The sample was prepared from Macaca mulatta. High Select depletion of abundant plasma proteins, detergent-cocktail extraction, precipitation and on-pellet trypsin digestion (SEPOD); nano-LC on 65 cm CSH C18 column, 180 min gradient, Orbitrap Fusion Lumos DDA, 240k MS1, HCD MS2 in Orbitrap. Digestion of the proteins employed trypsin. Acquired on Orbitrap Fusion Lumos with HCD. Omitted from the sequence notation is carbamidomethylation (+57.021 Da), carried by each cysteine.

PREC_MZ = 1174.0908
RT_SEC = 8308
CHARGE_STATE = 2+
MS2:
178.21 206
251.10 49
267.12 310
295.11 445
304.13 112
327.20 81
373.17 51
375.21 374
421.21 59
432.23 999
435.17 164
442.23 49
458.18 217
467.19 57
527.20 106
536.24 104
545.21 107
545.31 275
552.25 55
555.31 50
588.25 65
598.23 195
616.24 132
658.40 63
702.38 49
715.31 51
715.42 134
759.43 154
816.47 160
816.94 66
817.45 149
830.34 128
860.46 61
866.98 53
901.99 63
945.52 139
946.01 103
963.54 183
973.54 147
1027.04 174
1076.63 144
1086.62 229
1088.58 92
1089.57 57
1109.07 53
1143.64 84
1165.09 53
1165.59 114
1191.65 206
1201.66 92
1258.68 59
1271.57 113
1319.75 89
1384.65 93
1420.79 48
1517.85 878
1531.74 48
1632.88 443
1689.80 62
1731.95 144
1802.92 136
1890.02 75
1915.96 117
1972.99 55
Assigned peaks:
  375.21 y3 +PMK
  432.23 y4 +G
  545.31 y5 +I
  658.40 y6 +L
  715.42 y7 +G
  816.47 y8 +T
  963.54 y9 +F
  1076.63 y10 +I
  1191.65 y11 +D
  1319.75 y12 +K
  1420.79 y13 +T
  1517.85 y14 +P
  759.43 y14 2+
  1632.88 y15 +D
  816.94 y15 2+
  1731.95 y16 +V
  901.99 y17 2+ +A
  1890.02 y18 +S
  945.52 y18 2+
  1027.04 y19 2+ +Y
  295.11 b2 +MY
  458.18 b3 +Y
  545.21 b4 +S
  616.24 b5 +A
  715.31 b6 +V
  830.34 b7 +D
  1271.57 b11
  1384.65 b12 +I
  1531.74 b13 +F
  1689.80 b15 +TG
  1915.96 b17 +LI
  1972.99 b18 +G
  702.38 y13-NH3 2+
  527.20 b4-H2O
  598.23 b5-H2O
  267.12 a2
  588.25 a5
  1165.09 precursor-H2O 2+
  1165.59 precursor-NH3 2+
  251.10 YS internal
  327.20 PTK internal
  373.17 SAVD internal
  421.21 YSAV internal
  442.23 DPTK internal
  555.31 PTKDI internal
Candidate: MYYSAVDPTKDIFTGLIGPMK - 0.99
Molecular formula: C108H167N23O31S2 | Theoretical neutral mass: 2346.1640 Da | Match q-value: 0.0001 | Residues whose order the peaks leave open: M1-Y2, P19-K21